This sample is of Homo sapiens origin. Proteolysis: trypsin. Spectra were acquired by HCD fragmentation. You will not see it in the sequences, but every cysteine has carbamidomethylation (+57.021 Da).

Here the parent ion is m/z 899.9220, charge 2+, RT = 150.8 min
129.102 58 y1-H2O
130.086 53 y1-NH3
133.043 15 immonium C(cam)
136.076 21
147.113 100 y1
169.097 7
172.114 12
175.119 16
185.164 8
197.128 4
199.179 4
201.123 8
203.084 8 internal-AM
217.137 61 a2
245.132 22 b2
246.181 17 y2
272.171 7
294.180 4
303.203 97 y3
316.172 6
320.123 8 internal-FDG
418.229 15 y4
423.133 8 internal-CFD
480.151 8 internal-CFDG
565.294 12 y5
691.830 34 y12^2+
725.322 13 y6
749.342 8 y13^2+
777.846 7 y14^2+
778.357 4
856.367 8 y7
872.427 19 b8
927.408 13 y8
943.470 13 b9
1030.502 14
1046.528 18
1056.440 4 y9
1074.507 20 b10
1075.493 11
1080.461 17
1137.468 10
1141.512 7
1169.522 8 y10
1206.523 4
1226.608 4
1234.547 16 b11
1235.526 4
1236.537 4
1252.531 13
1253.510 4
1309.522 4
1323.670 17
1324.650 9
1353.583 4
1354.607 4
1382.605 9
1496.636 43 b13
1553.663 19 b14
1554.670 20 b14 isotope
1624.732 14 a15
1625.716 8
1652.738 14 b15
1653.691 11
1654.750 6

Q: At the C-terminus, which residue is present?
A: K, lysine.

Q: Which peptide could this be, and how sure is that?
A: MLGN(+0.98)GRLEAMCFDGVK
ID confidence: secure